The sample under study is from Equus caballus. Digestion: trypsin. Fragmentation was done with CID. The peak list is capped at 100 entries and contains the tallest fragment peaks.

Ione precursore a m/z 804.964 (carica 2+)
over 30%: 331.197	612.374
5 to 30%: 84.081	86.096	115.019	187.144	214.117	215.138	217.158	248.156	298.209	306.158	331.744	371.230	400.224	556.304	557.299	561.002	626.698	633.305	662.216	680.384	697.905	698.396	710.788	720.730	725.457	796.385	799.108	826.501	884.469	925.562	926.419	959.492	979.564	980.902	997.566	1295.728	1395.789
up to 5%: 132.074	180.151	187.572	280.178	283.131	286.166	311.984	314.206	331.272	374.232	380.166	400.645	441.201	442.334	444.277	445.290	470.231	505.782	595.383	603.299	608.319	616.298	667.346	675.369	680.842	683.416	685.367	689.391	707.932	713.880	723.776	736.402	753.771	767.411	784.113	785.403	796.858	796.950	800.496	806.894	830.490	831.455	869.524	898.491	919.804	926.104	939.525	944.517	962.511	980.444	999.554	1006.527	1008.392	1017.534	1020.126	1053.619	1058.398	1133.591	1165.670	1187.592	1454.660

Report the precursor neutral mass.
The calculation (m/z − 1.00728) × 2 returns 1607.913 Da.

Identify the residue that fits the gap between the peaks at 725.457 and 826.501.
Observed 101.044, residue mass 101.048, matched to threonine (T).

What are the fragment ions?
y3 +PSK: 331.197
y4 +I: 444.277
y6 +PA: 612.374
y7 +L: 725.457
y8 +T: 826.501
y9 +V: 925.562
y10 +Q: 1053.619
y13 +GGQ: 1295.728
y14^2 +V: 697.905
b2 +TL: 215.138
b3 +V: 314.206
b4 +G: 371.230
b6 +GQ: 556.304
b9 +QVT: 884.469
b10 +L: 997.566
b12 +PA: 1165.670
y14-17^2: 689.391
b7-17: 667.346
b10-18: 979.564
a2: 187.144
VGG internal: 214.117
imm(K-17): 84.081
imm(L/I): 86.096

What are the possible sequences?
- TLVGGQQVTLPAIPSK	99%